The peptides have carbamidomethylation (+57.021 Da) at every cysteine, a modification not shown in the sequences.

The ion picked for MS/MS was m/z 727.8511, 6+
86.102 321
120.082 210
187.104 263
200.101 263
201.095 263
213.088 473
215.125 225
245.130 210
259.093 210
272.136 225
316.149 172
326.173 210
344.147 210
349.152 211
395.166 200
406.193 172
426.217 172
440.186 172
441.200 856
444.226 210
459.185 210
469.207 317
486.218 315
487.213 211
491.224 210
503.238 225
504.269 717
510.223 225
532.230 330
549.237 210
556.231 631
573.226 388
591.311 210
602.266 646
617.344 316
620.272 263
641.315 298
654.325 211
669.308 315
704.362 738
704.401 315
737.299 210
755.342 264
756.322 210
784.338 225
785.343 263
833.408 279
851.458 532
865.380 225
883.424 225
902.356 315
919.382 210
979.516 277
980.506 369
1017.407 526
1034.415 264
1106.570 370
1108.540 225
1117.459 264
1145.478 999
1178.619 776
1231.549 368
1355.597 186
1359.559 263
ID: EAAYNAITLPEEFHDFDQPLPDLDDIDVAQQFSLNQSR
Conf.: 60%
Observed mass: 4361.063 Da
Annotation:
y5	617.344
y6	704.362
y7	851.458
y7^2+	426.217
y8	979.516
y10	1178.619
b5	549.237
b6	620.272
y2-NH3	245.130
b6-H2O	602.266
imm F	120.082

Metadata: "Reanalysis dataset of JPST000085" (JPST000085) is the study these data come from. Source organism: Homo sapiens. Recorded for this sample: strain: 585A1 induced pluripotent stem cell line; material: cells. Peptides were produced with trypsin as the protease. These spectra were measured on TripleTOF 5600.